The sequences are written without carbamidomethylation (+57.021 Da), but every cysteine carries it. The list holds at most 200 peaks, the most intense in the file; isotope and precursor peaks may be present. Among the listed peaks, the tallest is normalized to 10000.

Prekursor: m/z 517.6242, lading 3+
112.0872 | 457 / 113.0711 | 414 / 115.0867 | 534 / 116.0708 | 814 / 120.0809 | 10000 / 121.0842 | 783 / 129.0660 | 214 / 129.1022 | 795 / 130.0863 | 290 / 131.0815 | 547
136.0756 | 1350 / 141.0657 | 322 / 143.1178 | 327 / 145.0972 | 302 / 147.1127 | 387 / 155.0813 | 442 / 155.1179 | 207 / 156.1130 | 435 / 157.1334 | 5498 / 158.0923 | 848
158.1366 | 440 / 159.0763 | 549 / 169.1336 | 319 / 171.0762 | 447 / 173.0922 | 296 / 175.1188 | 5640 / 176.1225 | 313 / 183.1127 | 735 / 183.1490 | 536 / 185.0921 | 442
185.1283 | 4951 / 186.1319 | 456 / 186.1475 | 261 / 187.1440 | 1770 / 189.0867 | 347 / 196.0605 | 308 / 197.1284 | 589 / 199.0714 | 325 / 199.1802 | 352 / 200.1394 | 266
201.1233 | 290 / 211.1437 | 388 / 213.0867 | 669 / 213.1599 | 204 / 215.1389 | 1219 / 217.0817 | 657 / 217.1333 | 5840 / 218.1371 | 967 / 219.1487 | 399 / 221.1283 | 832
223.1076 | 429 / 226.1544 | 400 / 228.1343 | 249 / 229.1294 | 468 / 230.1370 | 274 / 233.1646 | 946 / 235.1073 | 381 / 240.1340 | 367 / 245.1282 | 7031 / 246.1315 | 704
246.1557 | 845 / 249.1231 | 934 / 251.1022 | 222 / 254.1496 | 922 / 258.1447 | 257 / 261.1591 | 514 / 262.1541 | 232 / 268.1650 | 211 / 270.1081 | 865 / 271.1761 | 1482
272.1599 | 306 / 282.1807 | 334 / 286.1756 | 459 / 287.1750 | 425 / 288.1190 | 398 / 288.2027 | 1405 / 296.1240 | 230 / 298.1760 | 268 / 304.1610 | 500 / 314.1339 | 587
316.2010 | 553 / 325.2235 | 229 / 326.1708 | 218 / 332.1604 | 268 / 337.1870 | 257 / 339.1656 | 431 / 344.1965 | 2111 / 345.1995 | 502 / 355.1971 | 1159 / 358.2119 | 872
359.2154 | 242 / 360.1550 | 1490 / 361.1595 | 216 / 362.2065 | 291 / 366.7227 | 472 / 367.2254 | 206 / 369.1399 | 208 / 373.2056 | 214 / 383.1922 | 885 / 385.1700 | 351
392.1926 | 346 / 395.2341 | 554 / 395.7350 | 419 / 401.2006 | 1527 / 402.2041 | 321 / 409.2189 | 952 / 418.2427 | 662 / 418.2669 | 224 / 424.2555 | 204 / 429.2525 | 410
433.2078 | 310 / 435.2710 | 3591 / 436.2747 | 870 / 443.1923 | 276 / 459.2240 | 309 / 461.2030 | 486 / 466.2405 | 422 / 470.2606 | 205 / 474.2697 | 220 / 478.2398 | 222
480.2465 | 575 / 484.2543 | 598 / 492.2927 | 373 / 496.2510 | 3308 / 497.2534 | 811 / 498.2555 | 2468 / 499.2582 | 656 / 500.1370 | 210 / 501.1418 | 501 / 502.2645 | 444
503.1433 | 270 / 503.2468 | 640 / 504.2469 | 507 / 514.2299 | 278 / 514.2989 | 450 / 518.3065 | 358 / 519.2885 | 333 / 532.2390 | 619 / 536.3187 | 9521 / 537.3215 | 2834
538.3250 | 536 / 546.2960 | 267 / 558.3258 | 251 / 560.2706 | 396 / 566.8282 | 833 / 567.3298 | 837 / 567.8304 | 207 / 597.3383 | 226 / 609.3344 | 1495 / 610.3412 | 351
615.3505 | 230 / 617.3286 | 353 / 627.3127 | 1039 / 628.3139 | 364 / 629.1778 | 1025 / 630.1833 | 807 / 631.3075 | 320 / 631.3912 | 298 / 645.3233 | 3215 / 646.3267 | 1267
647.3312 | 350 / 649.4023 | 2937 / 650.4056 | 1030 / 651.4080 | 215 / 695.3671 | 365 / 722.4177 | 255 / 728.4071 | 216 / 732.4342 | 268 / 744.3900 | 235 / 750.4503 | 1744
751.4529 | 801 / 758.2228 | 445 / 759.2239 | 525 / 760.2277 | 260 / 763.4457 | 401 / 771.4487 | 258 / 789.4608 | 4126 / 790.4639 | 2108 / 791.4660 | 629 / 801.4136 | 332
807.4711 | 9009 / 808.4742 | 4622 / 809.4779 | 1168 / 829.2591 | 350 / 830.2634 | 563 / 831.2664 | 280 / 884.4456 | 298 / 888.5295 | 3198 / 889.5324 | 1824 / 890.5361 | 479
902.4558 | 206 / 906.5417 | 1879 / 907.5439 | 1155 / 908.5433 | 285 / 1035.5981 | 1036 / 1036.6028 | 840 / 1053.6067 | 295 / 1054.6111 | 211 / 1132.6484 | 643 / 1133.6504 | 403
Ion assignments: 175.1188: y1, 288.2027: y2, 435.2710: y3, 536.3187: y4, 649.4023: y5, 750.4503: y6, 807.4711: y7, 906.5417: y8, 1053.6067: y9, 185.1283: b2, 286.1756: b3, 401.2006: b4, 498.2555: b5, 645.3233: b6, 744.3900: b7, 801.4136: b8, 902.4558: b9, 158.0923: y1-NH3, 271.1761: y2-NH3, 418.2427: y3-NH3, 518.3065: y4-H2O, 519.2885: y4-NH3, 631.3912: y5-H2O, 316.2010: y5-H2O++, 732.4342: y6-H2O, 366.7227: y6-H2O++, 789.4608: y7-H2O, 395.2341: y7-H2O++, 888.5295: y8-H2O, 1035.5981: y9-H2O, 1132.6484: y10-H2O, 566.8282: y10-H2O++, 268.1650: b3-H2O, 383.1922: b4-H2O, 480.2465: b5-H2O, 627.3127: b6-H2O, 884.4456: b9-H2O, 157.1334: a2, 373.2056: a4, 470.2606: a5, 617.3286: a6, 131.0815: GT-CO internal, 141.0657: GT-H2O internal, 145.0972: AT-CO internal, 155.0813: AT-H2O internal, 159.0763: GT internal, 173.0922: AT internal, 185.0921: DP-CO internal, 187.1440: TL-CO internal, 189.0867: TD-CO internal, 197.1284: TL-H2O internal, 199.0714: TD-H2O internal, 213.0867: DP internal, 215.1389: TL internal, 217.0817: TD internal, 217.1333: PF-CO internal, 221.1283: TF-CO internal, 233.1646: FI-CO internal, 240.1340: VGT-H2O internal, 245.1282: PF internal, 249.1231: TF internal, 254.1496: GTL-H2O internal, 258.1447: VGT internal, 261.1591: FI internal, 270.1081: ATD-H2O internal, 272.1599: GTL internal, 288.1190: ATD internal, 296.1240: TDP-H2O internal, 314.1339: TDP internal, 344.1965: PFV internal, 360.1550: DPF internal, 362.2065: LTF internal, 385.1700: ATDP internal, 459.2240: DPFV internal, 461.2030: TDPF internal, 502.2645: PFVGT internal, 615.3505: PFVGTL internal, 112.0872: R-NH3 immonium, 120.0809: F immonium, 121.0842: F immonium isotope, 158.1366: a2 isotope, 176.1225: y1 isotope, 186.1319: b2 isotope, 218.1371: PF-CO internal isotope, 246.1315: PF internal isotope, 345.1995: PFV internal isotope, 361.1595: DPF internal isotope, 367.2254: y6-H2O++ isotope, 395.7350: y7-H2O++ isotope, 402.2041: b4 isotope, 436.2747: y3 isotope, 499.2582: b5 isotope, 537.3215: y4 isotope, 538.3250: y4 2nd isotope, 567.3298: y10-H2O++ isotope, 567.8304: y10-H2O++ 2nd isotope, 628.3139: b6-H2O isotope, 646.3267: b6 isotope, 647.3312: b6 2nd isotope, 650.4056: y5 isotope, 651.4080: y5 2nd isotope, 751.4529: y6 isotope, 790.4639: y7-H2O isotope, 791.4660: y7-H2O 2nd isotope, 808.4742: y7 isotope, 809.4779: y7 2nd isotope, 889.5324: y8-H2O isotope, 890.5361: y8-H2O 2nd isotope, 907.5439: y8 isotope, 908.5433: y8 2nd isotope, 1036.6028: y9-H2O isotope, 1054.6111: y9 isotope, 1133.6504: y10-H2O isotope
Possible identities:
* IATDPFVGTLTFIR: very high, 99%
PTMs: none
Precursor mass error: +0.2 ppm
Explained intensity: 79%
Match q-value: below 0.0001
Neutral mass: 1549.851 Da
Residues the ladder does not order: I1-A2

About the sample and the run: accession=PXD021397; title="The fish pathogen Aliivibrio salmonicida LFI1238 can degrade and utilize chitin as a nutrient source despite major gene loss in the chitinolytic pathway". Source species: Aliivibrio salmonicida LFI1238. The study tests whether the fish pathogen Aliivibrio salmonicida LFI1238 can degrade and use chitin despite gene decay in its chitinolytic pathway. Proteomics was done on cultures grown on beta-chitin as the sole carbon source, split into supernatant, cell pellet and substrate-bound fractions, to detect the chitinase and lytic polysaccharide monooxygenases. Sample details: strain: LFI1238; medium: minimal medium with 1% beta-chitin as sole carbon source; time: mid-exponential phase. The peptides come from proteins digested with trypsin. Data were collected with HCD fragmentation on Q Exactive.